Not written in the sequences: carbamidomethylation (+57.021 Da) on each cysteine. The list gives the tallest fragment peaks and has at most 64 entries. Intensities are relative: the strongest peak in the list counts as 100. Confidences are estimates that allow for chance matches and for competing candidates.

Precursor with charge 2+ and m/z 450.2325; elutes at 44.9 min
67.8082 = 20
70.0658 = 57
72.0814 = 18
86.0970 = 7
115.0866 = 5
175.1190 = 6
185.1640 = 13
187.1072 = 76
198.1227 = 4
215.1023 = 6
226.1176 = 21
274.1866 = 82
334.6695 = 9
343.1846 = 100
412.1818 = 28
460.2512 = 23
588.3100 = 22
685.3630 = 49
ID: DVPQADVR - 99%
Modified residues: none; Molecular formula: C37H62N12O14; Mass error: -0.4 ppm; Intensity explained: 92%; Bond coverage: 5 of 7; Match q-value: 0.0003; Protein: Periplasmic cystine-binding protein (fliY, Q88RA6); Residues: 166-173; Organism: Pseudomonas putida; Precursor neutral mass: 898.450 Da
Peak identities: 70.0658 P immonium | 72.0814 V immonium | 175.1190 y1 | 187.1072 a2 | 198.1227 internal PQ-CO | 215.1023 b2 | 226.1176 internal PQ | 274.1866 y2 | 334.6695 y6-NH3^2 | 343.1846 y6^2 | 412.1818 internal PQAD | 460.2512 y4 | 588.3100 y5 | 685.3630 y6

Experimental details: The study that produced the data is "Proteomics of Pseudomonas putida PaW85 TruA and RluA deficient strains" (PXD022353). Source species: Pseudomonas putida KT2440. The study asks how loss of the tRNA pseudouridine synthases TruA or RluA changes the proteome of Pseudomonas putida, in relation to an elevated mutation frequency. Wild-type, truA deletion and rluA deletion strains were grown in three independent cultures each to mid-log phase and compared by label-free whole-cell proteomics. The digestion used trypsin. Tandem mass spectra were obtained on LTQ Orbitrap XL.